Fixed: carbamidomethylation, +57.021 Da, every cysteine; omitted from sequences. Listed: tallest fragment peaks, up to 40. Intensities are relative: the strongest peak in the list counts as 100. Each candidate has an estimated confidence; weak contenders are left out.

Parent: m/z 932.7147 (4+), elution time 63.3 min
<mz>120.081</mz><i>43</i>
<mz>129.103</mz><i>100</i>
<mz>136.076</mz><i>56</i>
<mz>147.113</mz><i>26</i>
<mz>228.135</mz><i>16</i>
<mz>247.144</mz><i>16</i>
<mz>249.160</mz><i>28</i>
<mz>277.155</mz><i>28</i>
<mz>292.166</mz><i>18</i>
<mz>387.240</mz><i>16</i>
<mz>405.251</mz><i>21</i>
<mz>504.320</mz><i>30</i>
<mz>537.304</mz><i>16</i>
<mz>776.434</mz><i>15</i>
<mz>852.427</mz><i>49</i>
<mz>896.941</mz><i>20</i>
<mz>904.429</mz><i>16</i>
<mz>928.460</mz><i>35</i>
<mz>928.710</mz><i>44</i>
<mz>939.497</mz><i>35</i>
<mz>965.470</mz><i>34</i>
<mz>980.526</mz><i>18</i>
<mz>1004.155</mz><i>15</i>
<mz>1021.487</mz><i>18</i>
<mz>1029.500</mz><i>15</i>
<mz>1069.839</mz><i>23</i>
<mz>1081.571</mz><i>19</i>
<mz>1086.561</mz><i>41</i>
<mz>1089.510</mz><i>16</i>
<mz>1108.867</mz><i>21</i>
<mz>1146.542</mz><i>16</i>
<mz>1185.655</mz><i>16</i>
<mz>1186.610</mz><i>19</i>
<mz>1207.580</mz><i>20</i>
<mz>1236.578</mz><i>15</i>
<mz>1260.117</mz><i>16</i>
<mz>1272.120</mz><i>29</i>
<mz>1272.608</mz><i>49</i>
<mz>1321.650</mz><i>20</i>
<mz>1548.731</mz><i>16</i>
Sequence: KYIVQSGYFVEENLQHWSYFQTKWENYLK, confident, 99%
Modifications: none; Mass error: +4.0 ppm; From protein: ADP-ribosylhydrolase ARH1 (ADPRH, P54922); Position in protein: 204-232
Fragment annotation:
* 120.081 = F immonium
* 129.103 = y1-H2O
* 136.076 = Y immonium
* 147.113 = y1
* 228.135 = internal-VQ
* 247.144 = internal-FV
* 249.160 = internal-YI-CO
* 277.155 = internal-YI
* 292.166 = b2
* 387.240 = b3-H2O
* 405.251 = b3
* 504.320 = b4
* 537.304 = y4
* 776.434 = b7
* 852.427 = y6
* 896.941 = y13^2+
* 928.460 = parent-NH3^4+
* 928.710 = parent-NH3^4+ M+1
* 939.497 = b8
* 965.470 = y14^2+
* 980.526 = y7
* 1029.500 = y15^2+
* 1081.571 = y8
* 1086.561 = b9
* 1207.580 = y18^2+
* 1260.117 = b20^2+
* 1272.120 = y19^2+
* 1321.650 = y20^2+
* 1548.731 = y24^2+

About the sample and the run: Sample species: Homo sapiens. Proteolytic enzyme: trypsin. Fragmentation by HCD.